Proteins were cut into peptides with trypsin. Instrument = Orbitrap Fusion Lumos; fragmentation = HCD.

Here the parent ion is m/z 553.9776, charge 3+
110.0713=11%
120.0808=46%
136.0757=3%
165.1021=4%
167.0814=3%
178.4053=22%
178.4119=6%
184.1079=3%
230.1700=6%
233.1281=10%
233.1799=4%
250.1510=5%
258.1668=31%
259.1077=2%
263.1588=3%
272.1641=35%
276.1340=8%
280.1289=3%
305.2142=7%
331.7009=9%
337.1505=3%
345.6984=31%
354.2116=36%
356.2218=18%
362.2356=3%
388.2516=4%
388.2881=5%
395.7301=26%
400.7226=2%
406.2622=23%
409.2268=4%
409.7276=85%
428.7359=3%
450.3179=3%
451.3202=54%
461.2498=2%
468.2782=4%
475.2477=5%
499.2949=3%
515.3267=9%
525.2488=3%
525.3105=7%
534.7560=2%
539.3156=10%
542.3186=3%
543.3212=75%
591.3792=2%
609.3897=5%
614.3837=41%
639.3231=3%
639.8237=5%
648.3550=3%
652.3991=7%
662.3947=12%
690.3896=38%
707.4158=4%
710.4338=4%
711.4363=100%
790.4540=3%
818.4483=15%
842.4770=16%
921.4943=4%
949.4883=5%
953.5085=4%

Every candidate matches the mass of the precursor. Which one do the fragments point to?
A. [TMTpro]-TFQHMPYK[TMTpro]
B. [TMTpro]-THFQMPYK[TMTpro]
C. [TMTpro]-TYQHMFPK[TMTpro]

Answer: B
How many b and y ions does each candidate match? 10 for A, 14 for B and 2 for C.

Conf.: high, 99%
Interpreted peaks: 711.4363 -> y3, 409.7276 -> b4(2+), 543.3212 -> b2, 451.3202 -> y1, 120.0808 -> imm. F, 614.3837 -> y2, 690.3896 -> b3, 272.1641 -> b2(2+), 345.6984 -> b3(2+), 406.2622 -> b1, 356.2218 -> y3(2+), 842.4770 -> y4, 818.4483 -> b4, 662.3947 -> a3, 110.0713 -> imm. H, 515.3267 -> a2, 276.1340 -> FQ internal, 305.2142 -> cleaved tag, 525.3105 -> b2-H2O, 475.2477 -> b5(2+), 949.4883 -> b5, 953.5085 -> y5-NH3, 921.4943 -> a5, 263.1588 -> b2-H2O(2+), 790.4540 -> a4, 136.0757 -> imm. Y, 400.7226 -> b4-H2O(2+)